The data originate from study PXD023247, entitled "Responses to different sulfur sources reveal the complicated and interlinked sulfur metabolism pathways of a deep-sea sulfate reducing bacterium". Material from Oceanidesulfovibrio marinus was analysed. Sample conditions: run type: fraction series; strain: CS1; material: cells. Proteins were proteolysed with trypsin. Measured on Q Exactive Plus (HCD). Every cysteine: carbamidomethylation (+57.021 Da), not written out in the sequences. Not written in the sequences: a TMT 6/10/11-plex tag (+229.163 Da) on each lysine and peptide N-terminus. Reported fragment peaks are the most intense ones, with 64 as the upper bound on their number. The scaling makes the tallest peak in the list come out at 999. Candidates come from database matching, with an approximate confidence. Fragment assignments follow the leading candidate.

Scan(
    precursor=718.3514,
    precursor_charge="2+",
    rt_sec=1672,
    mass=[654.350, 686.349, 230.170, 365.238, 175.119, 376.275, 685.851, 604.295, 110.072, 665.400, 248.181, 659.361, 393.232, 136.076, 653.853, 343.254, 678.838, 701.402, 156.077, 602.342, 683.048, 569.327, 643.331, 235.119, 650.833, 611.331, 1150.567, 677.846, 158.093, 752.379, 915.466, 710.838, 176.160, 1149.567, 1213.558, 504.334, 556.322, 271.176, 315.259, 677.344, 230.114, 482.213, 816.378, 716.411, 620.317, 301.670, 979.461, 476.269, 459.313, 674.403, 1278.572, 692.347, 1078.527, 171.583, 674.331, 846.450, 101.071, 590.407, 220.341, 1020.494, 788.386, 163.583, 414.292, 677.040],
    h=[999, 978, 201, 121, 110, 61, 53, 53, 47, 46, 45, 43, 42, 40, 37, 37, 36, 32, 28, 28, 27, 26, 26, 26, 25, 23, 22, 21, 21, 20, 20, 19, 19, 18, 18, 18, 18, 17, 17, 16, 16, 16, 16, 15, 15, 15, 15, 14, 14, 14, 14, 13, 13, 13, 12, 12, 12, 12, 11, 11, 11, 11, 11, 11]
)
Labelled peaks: 175.119 [y1 +R]; 620.317 [y5]; 393.232 [b1 +Y]; 816.378 [b4 +M[+15.9949]FE]; 158.093 [y1-NH3]; 271.176 [y2-NH3]; 556.322 [y5-CH4SO]; 979.461 [y8-CH4SO]; 476.269 [b2-CH4SO]; 752.379 [b4-CH4SO]; 365.238 [a1]; 788.386 [a4]; 686.349 [p-CH4SO 2+]; 136.076 [Imm-Y]; 230.170 [whole tag]
Possible identities:
1) YM[+15.9949]FEM[+15.9949]ANIR: 90%
PTMs: oxidation on M2 and oxidation on M5
Molecular formula: C60[13C]4H99N14[15N]O18S2
Theoretical neutral mass: 1434.6838 Da
Precursor mass error: +3.1 ppm
Explained intensity: 43%
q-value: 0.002
Protein match: Disulfide reductase (DQK91_21720, A0A6P1ZBR9)
Protein's organism: Oceanidesulfovibrio marinus